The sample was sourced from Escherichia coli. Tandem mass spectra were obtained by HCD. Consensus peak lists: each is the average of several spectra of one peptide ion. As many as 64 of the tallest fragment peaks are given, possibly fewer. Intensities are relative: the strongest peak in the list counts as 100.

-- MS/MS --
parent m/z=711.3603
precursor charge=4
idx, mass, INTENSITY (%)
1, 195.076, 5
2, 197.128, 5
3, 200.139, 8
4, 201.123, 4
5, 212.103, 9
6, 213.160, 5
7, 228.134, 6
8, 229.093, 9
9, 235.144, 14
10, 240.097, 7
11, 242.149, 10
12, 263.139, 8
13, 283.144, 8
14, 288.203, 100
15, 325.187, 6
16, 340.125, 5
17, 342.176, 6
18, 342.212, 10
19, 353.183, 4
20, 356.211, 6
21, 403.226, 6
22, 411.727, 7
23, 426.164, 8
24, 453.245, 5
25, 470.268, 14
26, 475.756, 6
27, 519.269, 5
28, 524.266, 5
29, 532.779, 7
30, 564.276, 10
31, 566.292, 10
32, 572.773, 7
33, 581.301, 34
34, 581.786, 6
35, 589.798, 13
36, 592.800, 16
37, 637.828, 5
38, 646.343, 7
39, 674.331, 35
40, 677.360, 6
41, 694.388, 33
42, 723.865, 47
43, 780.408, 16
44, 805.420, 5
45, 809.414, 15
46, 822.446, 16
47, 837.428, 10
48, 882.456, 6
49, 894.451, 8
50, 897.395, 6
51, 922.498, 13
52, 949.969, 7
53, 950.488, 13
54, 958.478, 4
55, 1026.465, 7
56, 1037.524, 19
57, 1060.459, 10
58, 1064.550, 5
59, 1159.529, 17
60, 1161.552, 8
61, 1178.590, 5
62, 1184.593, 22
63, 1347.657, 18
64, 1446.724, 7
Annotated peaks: y(2) +IR (288.203), y(3) +D (403.226), y(4) +Y (566.292), y(5) +K (694.388), y(6) +D (809.414), y(7) +L (922.498), y(8) +D (1037.524), y(8)++ (519.269), y(9) +F (1184.593), y(9)++ (592.800), y(10) +Y (1347.657), y(10)++ (674.331), y(11) +V (1446.724), y(11)++ (723.865), y(12)++ +I (780.408), y(13)++ +N (837.428), y(14)++ +N (894.451), y(15)++ +Q (958.478), b(2) +LQ (242.149), y(5)-NH3 (677.360), y(15)-NH3++ (949.969), int(NI-CO) (200.139), int(IV) (213.160), int(NI) (228.134), int(NN) (229.093), int(VY-CO) (235.144), int(VY) (263.139), int(NNI) (342.176), int(YFD) (426.164)
Top hit: LQM[+57.0215]QQLQQNNIVYFDLDKYDIR
How sure: high, 90%
Not ruled out: [+57.0215]-LQMQQLQQNNIVYFDLDKYDIR [very low, 5%]
These differ only in where the modification sits.
Modified residues: carbamidomethylation on M3; Explained intensity: 62%; Bond coverage: 15 of 21; Taxon: Escherichia coli